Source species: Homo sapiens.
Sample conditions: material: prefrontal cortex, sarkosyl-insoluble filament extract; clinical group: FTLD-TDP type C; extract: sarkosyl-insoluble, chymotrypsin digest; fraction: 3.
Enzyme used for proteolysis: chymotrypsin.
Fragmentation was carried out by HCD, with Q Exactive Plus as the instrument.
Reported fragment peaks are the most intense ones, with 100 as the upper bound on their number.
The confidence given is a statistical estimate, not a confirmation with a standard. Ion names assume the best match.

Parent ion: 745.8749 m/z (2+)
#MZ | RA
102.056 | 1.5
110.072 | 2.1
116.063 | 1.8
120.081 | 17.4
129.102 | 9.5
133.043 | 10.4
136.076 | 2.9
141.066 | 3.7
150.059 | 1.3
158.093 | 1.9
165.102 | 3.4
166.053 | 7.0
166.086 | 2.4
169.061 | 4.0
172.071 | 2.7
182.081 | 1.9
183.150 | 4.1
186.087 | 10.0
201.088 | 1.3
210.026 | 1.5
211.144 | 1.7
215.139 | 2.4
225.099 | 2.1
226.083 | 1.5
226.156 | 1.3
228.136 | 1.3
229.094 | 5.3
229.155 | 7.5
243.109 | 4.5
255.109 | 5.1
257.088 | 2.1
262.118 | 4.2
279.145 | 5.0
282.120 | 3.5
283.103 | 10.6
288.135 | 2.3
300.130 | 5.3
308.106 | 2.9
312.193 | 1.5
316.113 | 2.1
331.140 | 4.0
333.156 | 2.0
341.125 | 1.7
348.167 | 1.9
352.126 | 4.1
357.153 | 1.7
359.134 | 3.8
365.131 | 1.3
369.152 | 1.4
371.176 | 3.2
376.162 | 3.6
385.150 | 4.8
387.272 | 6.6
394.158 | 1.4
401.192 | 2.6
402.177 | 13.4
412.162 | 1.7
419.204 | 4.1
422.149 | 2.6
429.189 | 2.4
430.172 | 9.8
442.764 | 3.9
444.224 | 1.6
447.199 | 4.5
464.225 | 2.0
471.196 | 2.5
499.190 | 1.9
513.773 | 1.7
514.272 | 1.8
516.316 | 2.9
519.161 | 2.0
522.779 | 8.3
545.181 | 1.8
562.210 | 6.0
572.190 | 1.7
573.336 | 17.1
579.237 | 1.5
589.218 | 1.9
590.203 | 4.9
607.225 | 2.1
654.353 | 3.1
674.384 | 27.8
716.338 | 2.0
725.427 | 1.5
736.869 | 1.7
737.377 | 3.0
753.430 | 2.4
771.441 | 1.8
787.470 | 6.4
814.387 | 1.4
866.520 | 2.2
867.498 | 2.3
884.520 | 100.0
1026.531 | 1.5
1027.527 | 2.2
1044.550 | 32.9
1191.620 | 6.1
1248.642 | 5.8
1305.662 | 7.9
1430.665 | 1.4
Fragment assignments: {"387.272": "y3 +RVL", "516.316": "y4 +E", "573.336": "y5 +G", "674.384": "y6 +T", "787.470": "y7 +I", "884.520": "y8 +P", "442.764": "y8 2+", "1044.550": "y9 +C[Carbamidomethyl]", "522.779": "y9 2+", "1191.620": "y10 +F", "1248.642": "y11 +G", "1305.662": "y12 +G", "186.087": "b2 +AN", "243.109": "b3 +G", "300.130": "b4 +G", "447.199": "b5 +F", "607.225": "b6 +C[Carbamidomethyl]", "867.498": "y8-NH3", "1026.531": "y9-H2O", "1027.527": "y9-NH3", "513.773": "y9-H2O 2+", "169.061": "b2-NH3", "225.099": "b3-H2O", "226.083": "b3-NH3", "282.120": "b4-H2O", "283.103": "b4-NH3", "429.189": "b5-H2O", "430.172": "b5-NH3", "589.218": "b6-H2O", "590.203": "b6-NH3", "158.093": "a2", "419.204": "a5", "579.237": "a6", "736.869": "precursor-H2O 2+", "172.071": "int NG", "183.150": "int PI-CO", "211.144": "int PI", "215.139": "int IT", "229.094": "int NGG", "262.118": "int GGF", "308.106": "int FC[Carbamidomethyl]", "312.193": "int PIT", "371.176": "int C[Carbamidomethyl]PI", "376.162": "int NGGF", "422.149": "int GGFC[Carbamidomethyl]", "654.353": "int PITGER", "102.056": "imm(E)", "120.081": "imm(F)", "133.043": "imm(C(cam))", "514.272": "y9-H2O 2+ iso1", "737.377": "precursor-H2O 2+ iso1"}
First choice: ANGGFC[Carbamidomethyl]PITGERVL [confident]
Mods: carbamidomethylation on C6
Protein match: Glutaminase kidney isoform, mitochondrial (GLS, O94925)
Residues: 435-448
Neutral mass: 1489.735 Da